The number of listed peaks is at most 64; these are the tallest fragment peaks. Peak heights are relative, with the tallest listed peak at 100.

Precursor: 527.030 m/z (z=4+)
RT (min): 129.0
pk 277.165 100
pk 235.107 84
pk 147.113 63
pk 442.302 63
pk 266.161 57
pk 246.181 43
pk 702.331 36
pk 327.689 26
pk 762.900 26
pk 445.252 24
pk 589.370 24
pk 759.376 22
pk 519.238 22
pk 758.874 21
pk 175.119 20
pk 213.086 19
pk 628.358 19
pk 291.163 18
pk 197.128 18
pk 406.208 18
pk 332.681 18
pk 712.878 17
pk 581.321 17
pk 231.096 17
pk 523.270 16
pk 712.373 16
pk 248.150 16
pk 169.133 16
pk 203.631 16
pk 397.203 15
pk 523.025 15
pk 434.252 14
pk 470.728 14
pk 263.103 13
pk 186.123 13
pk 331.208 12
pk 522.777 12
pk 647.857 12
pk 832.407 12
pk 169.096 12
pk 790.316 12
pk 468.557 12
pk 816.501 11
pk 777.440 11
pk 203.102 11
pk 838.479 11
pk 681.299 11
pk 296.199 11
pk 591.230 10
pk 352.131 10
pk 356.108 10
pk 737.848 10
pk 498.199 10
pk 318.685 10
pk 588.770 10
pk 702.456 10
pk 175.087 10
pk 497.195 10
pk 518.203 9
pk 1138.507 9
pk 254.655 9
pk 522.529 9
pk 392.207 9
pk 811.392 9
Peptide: HKPAFTEEDVLNIFPVVK with a sodium ion in place of a proton (+21.982 Da); the site is not settled
P(correct): 90%
Annotated peaks:
| m/z | ion |
|---|---|
| 147.113 | y1 |
| 169.096 | int. PA |
| 169.133 | int. PV-CO |
| 197.128 | int. PV |
| 203.102 | int. TE-CO |
| 213.086 | int. TE-H2O |
| 231.096 | int. TE |
| 246.181 | y2 |
| 248.150 | b2-H2O |
| 266.161 | b2 |
| 291.163 | b5 2+ |
| 296.199 | int. PVV |
| 332.681 | b6-H2O 2+ |
| 397.203 | b7-H2O 2+ |
| 406.208 | b7 2+ |
| 434.252 | b4 |
| 442.302 | y4 |
| 468.557 | b12 3+ |
| 470.728 | b8 2+ |
| 522.529 | prec-H2O 4+ |
| 522.777 | prec-NH3 4+ |
| 523.025 | prec-NH3 4+ iso1 |
| 581.321 | b5 |
| 588.770 | b10 2+ |
| 589.370 | y5 |
| 647.857 | y11 2+ |
| 702.331 | b12 2+ |
| 702.456 | y6 |
| 712.373 | y12 2+ |
| 712.878 | y12 2+ iso1 |
| 758.874 | b13 2+ |
| 759.376 | b13 2+ iso1 |
| 762.900 | y13 2+ |
| 816.501 | y7 |
| 832.407 | b14 2+ |

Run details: Organisms in this study: Homo sapiens and Mus musculus. Digest: trypsin. Data were collected on Q Exactive.